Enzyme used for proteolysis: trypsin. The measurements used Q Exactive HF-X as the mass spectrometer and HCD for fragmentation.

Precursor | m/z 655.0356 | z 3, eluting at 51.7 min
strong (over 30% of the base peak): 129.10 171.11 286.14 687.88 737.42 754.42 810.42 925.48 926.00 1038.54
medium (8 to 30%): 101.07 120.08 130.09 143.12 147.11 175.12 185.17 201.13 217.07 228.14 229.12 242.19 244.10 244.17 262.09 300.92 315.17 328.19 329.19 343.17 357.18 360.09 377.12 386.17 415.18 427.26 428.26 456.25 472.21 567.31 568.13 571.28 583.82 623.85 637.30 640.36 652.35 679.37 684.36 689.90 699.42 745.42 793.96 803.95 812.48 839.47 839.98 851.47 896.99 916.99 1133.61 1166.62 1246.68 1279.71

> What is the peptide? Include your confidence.
IGDAVEVLKLDGTTQTFR (high, 90%)

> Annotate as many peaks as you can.
101.07 immonium Q
120.08 immonium F
143.12 a2+
171.11 b2+
175.12 y1+
201.13 internal VE-CO
229.12 internal VE
242.19 internal LK
244.10 internal GDA
286.14 b3+
328.19 internal VEV
329.19 a4+
343.17 internal GDAV
357.18 b4+
415.18 internal DAVE
428.26 a5+
456.25 b5+
583.82 y10++
640.36 y11++
652.35 y5+
684.36 b7+
689.90 y12++
745.42 y13-H2O++
754.42 y13++
803.95 y14++
810.42 y7+
839.47 y15++
839.98 y15++ isotope
896.99 y16++
916.99 y17-NH3++
1038.54 y9+
1166.62 y10+
1279.71 y11+

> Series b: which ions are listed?
b2, b3, b4, b5 and b7.

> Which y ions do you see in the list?
y1, y5, y7, y9, y10, y11, y12, y13, y14, y15 and y16.

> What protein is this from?
Large ribosomal subunit assembly factor BipA (typA, A0AB35FWT7, Leuconostoc gelidum), residues 237 to 254; it is shared, with other genes numbering 1.

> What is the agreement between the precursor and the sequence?
Calculated m/z: 655.0213; error: +21.8 ppm.